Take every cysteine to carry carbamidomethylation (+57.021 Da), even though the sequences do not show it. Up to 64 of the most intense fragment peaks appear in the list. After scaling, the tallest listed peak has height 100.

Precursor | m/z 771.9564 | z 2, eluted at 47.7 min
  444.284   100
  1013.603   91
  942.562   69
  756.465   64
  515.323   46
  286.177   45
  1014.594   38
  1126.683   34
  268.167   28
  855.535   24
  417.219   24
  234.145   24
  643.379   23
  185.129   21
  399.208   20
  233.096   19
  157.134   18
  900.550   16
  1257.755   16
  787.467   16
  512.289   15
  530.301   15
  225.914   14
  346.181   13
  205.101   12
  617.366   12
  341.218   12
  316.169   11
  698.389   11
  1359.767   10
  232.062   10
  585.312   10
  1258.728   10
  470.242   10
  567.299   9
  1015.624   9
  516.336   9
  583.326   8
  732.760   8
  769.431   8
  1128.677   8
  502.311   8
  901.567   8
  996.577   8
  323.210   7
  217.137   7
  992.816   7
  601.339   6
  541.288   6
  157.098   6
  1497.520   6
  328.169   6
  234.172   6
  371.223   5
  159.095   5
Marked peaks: 234.15 y2, 444.28 y4, 515.32 y5, 643.38 y6, 756.47 y7, 855.54 y8, 942.56 y9, 1013.60 y10, 1126.68 y11, 185.13 b2, 286.18 b3, 417.22 b4, 530.30 b5, 601.34 b6, 996.58 y10-NH3, 268.17 b3-H2O, 399.21 b4-H2O, 512.29 b5-H2O, 583.33 b6-H2O, 769.43 b8-H2O, 157.13 a2, 502.31 a5, 205.10 int TM-CO, 233.10 int TM, 316.17 int MLA, 328.17 int LTM-H2O, 341.22 int VLQ, 346.18 int LTM
What it could be:
1) ALTMLASVLQAPISK (0.99)
Molecular formula: C69H123N17O20S | Calculated mass: 1541.8851 Da | Explained intensity: 74% | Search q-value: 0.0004 | Neutral mass: 1541.898 Da | Order taken from the database: A1-L2, P12-I13, S14-K15

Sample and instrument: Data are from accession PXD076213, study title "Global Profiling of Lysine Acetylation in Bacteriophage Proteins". Enzyme: trypsin. Acquired on Q Exactive HF with HCD.